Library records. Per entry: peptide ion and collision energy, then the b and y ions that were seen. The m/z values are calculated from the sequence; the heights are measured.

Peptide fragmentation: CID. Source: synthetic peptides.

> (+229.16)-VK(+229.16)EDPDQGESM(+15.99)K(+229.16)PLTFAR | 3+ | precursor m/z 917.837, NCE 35
1. 329.2386 | 20 b1
2. 343.7519 | 10 b2^2+
3. 393.2245 | 20 y3
4. 408.2732 | 10 b3^2+
5. 465.7867 | 240 b4^2+
6. 494.2722 | 10 y4
7. 531.3371 | 30 y7^2+
8. 571.8265 | 110 b6^2+
9. 604.8548 | 20 y8^2+
10. 607.3562 | 20 y5
11. 635.8558 | 20 b7^2+
12. 648.3708 | 100 y9^2+
13. 664.3665 | 20 b8^2+
14. 686.4965 | 40 b2
15. 704.4090 | 90 y6
16. 712.8921 | 10 y10^2+
17. 728.8878 | 40 b9^2+
18. 741.4028 | 30 y11^2+
19. 772.4039 | 50 b10^2+
20. 805.4321 | 739 y12^2+
21. 815.5391 | 80 b3
22. 845.9216 | 50 b11^2+
23. 862.9456 | 30 y13^2+
24. 911.4720 | 10 y14^2+
25. 930.5660 | 999 b4
26. 968.9854 | 50 y15^2+
27. 1024.5505 | 30 b12^2+
28. 1033.5067 | 10 y16^2+
29. 1061.6669 | 20 y7
30. 1073.0769 | 10 b13^2+
31. 1129.6189 | 20 b14^2+
32. 1142.6458 | 330 b6
33. 1180.1427 | 20 b15^2+
34. 1212.1356 | 30 y17^2+
35. 1253.6770 | 20 b16^2+
36. 1270.7043 | 30 b7
37. 1289.1956 | 60 b17^2+
38. 1295.7343 | 30 y9
39. 1456.7684 | 40 b9
40. 1609.8569 | 10 y12
41. 1821.9366 | 50 y14

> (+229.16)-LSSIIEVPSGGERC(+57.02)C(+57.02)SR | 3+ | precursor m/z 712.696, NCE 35
1. 262.1510 | 10 y2
2. 343.2543 | 60 b1
3. 369.6603 | 100 y5^2+
4. 422.1816 | 20 y3
5. 430.2863 | 40 b2
6. 462.6924 | 20 y7^2+
7. 491.2031 | 30 y8^2+
8. 517.3184 | 100 b3
9. 534.7191 | 10 y9^2+
10. 582.2123 | 60 y4
11. 583.2455 | 130 y10^2+
12. 630.4024 | 240 b4
13. 632.7797 | 999 y11^2+
14. 697.3010 | 120 y12^2+
15. 738.3134 | 20 y5
16. 743.4865 | 170 b5
17. 753.8430 | 80 y13^2+
18. 777.9381 | 20 b13^2+
19. 810.3851 | 50 y14^2+
20. 853.9011 | 50 y15^2+
21. 867.3560 | 10 y6
22. 872.5291 | 569 b6
23. 897.4171 | 370 y16^2+
24. 924.3774 | 30 y7
25. 937.9688 | 20 b15^2+
26. 971.5975 | 130 b7
27. 981.3989 | 110 y8
28. 1165.4836 | 30 y10
29. 1269.7252 | 20 b11
30. 1398.7678 | 20 b12

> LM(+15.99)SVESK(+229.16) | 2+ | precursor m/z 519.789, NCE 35
1. 261.1267 | 350 b2
2. 348.1588 | 120 b3
3. 376.2757 | 300 y1
4. 389.7290 | 30 y5^2+
5. 447.2272 | 240 b4
6. 463.3078 | 659 y2
7. 576.2698 | 140 b5
8. 592.3503 | 979 y3
9. 663.3018 | 50 b6
10. 691.4188 | 200 y4
11. 778.4508 | 999 y5

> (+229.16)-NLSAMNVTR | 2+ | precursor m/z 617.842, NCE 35
1. 175.1190 | 150 y1
2. 276.1666 | 100 y2
3. 344.2131 | 774 b1
4. 375.2350 | 100 y3
5. 389.6974 | 25 y7^2+
6. 446.2395 | 50 y8^2+
7. 457.2972 | 674 b2
8. 489.2780 | 200 y4
9. 544.3292 | 674 b3
10. 691.3556 | 350 y6
11. 746.4068 | 575 b5
12. 778.3876 | 999 y7
13. 860.4498 | 874 b6
14. 891.4717 | 749 y8
15. 959.5182 | 774 b7
16. 1060.5658 | 799 b8

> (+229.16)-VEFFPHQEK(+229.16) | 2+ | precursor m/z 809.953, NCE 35
1. 329.2386 | 90 b1
2. 376.2757 | 200 y1
3. 434.2479 | 50 y5^2+
4. 458.2812 | 280 b2
5. 505.3183 | 220 y2
6. 507.7821 | 30 y6^2+
7. 557.7978 | 50 b7^2+
8. 581.3163 | 30 y7^2+
9. 605.3496 | 420 b3
10. 622.3191 | 20 b8^2+
11. 633.3769 | 260 y3
12. 645.8376 | 120 y8^2+
13. 752.4180 | 579 b4
14. 770.4358 | 210 y4
15. 849.4708 | 90 b5
16. 867.4886 | 999 y5
17. 986.5297 | 130 b6
18. 1014.5570 | 160 y6
19. 1114.5883 | 60 b7
20. 1161.6254 | 210 y7
21. 1243.6309 | 130 b8
22. 1290.6680 | 170 y8

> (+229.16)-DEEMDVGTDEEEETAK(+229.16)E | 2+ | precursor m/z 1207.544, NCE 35
1. 345.1971 | 40 b1
2. 474.2397 | 70 b2
3. 505.3183 | 70 y2
4. 576.3555 | 50 y3
5. 603.2823 | 170 b3
6. 677.4031 | 110 y4
7. 734.3228 | 100 b4
8. 806.4457 | 100 y5
9. 849.3498 | 999 b5
10. 935.4883 | 90 y6
11. 948.4182 | 300 b6
12. 970.9277 | 10 y15^2+
13. 1005.4396 | 70 b7
14. 1064.5309 | 100 y7
15. 1106.4873 | 60 b8
16. 1134.0173 | 470 b16^2+
17. 1221.5143 | 200 b9
18. 1308.6005 | 80 y9
19. 1350.5569 | 60 b10
20. 1409.6481 | 50 y10
21. 1466.6696 | 320 y11
22. 1479.5995 | 80 b11
23. 1565.7380 | 430 y12
24. 1608.6421 | 70 b12
25. 1680.7649 | 100 y13
26. 1737.6847 | 60 b13
27. 1811.8054 | 60 y14
28. 1838.7323 | 20 b14
29. 1909.7694 | 30 b15
30. 1940.8480 | 20 y15

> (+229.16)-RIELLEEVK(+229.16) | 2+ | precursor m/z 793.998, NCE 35
1. 376.2757 | 848 y1
2. 386.2713 | 358 b1
3. 475.3441 | 923 y2
4. 492.3080 | 38 b6^2+
5. 499.3554 | 94 b2
6. 556.8293 | 170 b7^2+
7. 601.3657 | 38 y8^2+
8. 604.3867 | 867 y3
9. 606.3635 | 113 b8^2+
10. 628.3979 | 792 b3
11. 733.4293 | 415 y4
12. 741.4821 | 226 b4
13. 846.5134 | 264 y5
14. 854.5661 | 245 b5
15. 959.5975 | 905 y6
16. 983.6087 | 923 b6
17. 1088.6400 | 264 y7
18. 1112.6512 | 999 b7
19. 1201.7241 | 603 y8
20. 1211.7197 | 509 b8

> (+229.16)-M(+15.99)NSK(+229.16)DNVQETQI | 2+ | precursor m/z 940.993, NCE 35
1. 361.2082 | 20 y3
2. 377.2056 | 20 b1
3. 490.2508 | 10 y4
4. 491.2485 | 10 b2
5. 578.2806 | 10 b3
6. 582.8078 | 60 b6^2+
7. 618.3093 | 110 y5
8. 632.3420 | 70 b7^2+
9. 652.3564 | 10 y9^2+
10. 696.3713 | 260 b8^2+
11. 717.3777 | 20 y6
12. 760.8926 | 679 b9^2+
13. 811.4164 | 380 b10^2+
14. 831.4207 | 190 y7
15. 875.4457 | 999 b11^2+
16. 1050.5654 | 490 b5
17. 1164.6083 | 30 b6
18. 1263.6768 | 150 b7
19. 1303.7056 | 30 y9
20. 1390.7375 | 60 y10
21. 1391.7354 | 50 b8
22. 1504.7805 | 60 y11
23. 1520.7780 | 50 b9
24. 1621.8256 | 30 b10

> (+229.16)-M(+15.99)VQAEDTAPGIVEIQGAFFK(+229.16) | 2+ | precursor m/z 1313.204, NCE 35
1. 523.3442 | 111 y2
2. 604.3326 | 37 b3
3. 670.4125 | 148 y3
4. 675.3697 | 37 b4
5. 741.4497 | 111 y4
6. 798.4711 | 259 y5
7. 804.4123 | 74 b5
8. 919.4393 | 296 b6
9. 926.5297 | 185 y6
10. 976.0223 | 37 y16^2+
11. 1011.5409 | 37 y17^2+
12. 1020.4869 | 185 b7
13. 1039.6138 | 222 y7
14. 1091.5240 | 444 b8
15. 1168.6564 | 259 y8
16. 1267.7247 | 259 y9
17. 1358.6824 | 74 b11
18. 1380.8088 | 37 y10
19. 1437.8303 | 74 y11
20. 1457.7507 | 74 b12
21. 1534.8831 | 999 y12
22. 1586.7933 | 37 b13
23. 1605.9202 | 148 y13
24. 1699.8774 | 37 b14
25. 1706.9679 | 296 y14
26. 1821.9949 | 111 y15
27. 1951.0374 | 37 y16

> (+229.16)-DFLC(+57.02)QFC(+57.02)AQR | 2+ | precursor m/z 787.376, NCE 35
1. 303.1775 | 50 y2
2. 345.1971 | 739 b1
3. 374.2146 | 90 y3
4. 492.2656 | 649 b2
5. 534.2453 | 210 y4
6. 605.3496 | 809 b3
7. 681.3137 | 320 y5
8. 765.3802 | 509 b4
9. 809.3723 | 280 y6
10. 893.4388 | 719 b5
11. 969.4030 | 909 y7
12. 1040.5073 | 509 b6
13. 1082.4869 | 559 y8
14. 1200.5380 | 340 b7
15. 1229.5554 | 999 y9
16. 1271.5751 | 240 b8
17. 1399.6337 | 300 b9